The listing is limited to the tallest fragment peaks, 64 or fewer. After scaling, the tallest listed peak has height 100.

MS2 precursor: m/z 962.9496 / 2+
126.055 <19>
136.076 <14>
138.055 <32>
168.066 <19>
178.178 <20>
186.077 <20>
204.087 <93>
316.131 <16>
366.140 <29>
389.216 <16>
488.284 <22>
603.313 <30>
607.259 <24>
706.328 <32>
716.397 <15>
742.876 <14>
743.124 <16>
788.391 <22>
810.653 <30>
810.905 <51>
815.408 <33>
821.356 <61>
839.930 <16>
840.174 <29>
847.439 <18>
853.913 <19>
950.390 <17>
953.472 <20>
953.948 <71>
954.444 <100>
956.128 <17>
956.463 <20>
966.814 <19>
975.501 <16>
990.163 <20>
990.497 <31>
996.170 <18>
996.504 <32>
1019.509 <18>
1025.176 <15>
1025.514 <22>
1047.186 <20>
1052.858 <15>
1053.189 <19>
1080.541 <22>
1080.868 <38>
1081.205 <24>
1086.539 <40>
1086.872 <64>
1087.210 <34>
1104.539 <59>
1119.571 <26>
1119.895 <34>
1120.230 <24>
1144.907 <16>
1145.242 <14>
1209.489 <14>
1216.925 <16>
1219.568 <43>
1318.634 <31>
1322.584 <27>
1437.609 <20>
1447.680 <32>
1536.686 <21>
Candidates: {"MSMKEVDEQMLN(deam)VQNK": "almost certain, 99%"}
Mods: deamidation on N12; Chemical formula: C78H133N21O29S3; Error: +5.5 ppm; Matched intensity: 41%; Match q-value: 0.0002; Measured neutral mass: 1923.885 Da; Residues the ladder does not order: M1-S2, Q14-K16
Interpreted peaks: [(389.216, "y3"), (488.284, "y4"), (603.313, "y5"), (716.397, "y6"), (847.439, "y7"), (975.501, "y8"), (1104.539, "y9"), (1219.568, "y10"), (1318.634, "y11"), (1447.680, "y12"), (788.391, "y13^2"), (853.913, "y14^2"), (607.259, "b5"), (706.328, "b6"), (821.356, "b7"), (1209.489, "b10"), (1322.584, "b11"), (1437.609, "b12"), (1536.686, "b13"), (1086.539, "y9-H2O"), (953.948, "p-H2O^2"), (954.444, "p-NH3^2")]

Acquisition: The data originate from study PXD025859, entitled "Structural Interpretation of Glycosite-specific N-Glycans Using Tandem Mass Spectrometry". Sample details: organism: Mus musculus; material: brain; treatment: sialidase. Peptides were generated by digestion with trypsin. Acquisition details: instrument Orbitrap Fusion Lumos, fragmentation HCD.